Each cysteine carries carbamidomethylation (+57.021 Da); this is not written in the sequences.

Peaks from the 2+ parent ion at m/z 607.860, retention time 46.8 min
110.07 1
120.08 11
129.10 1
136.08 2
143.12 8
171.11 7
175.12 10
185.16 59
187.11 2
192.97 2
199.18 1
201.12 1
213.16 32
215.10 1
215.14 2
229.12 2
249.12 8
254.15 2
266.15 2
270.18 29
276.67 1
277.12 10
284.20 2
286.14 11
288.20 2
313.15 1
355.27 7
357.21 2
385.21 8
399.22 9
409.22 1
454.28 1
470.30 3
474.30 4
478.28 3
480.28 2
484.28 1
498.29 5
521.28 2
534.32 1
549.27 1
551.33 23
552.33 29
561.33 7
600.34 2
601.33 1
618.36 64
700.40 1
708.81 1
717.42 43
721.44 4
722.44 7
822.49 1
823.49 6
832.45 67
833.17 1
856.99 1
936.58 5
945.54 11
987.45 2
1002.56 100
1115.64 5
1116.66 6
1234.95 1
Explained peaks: 175.12 y1 +R, 288.20 y2 +I, 474.30 y4 +SV, 561.33 y5 +S, 618.36 y6 +G, 717.42 y7 +V, 832.45 y8 +D, 945.54 y9 +L, 1002.56 y10 +G, 1115.64 y11 +L, 213.16 b2 +VL, 270.18 b3 +G, 498.29 b5 +LD, 600.34 y6-H2O, 601.33 y6-NH3, 700.40 y7-NH3, 480.28 b5-H2O, 185.16 a2, 470.30 a5, 143.12 LG-CO internal, 171.11 LG internal, 187.11 SV internal, 201.12 LD-CO internal, 215.10 DV internal, 229.12 LD internal, 284.20 LGL internal, 286.14 GLD internal, 385.21 GLDV internal, 399.22 LGLD internal
Call: VLGLDVGSSVIR
Confidence: 99%
Mods: none
Protein match: Glycerol kinase 5 (GK5, Q6ZS86)
Measured neutral mass: 1213.705 Da
Residues whose order the peaks leave open: S9-V10

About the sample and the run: In terms of species, the sample is from Homo sapiens. The technique used to fragment the peptides was HCD.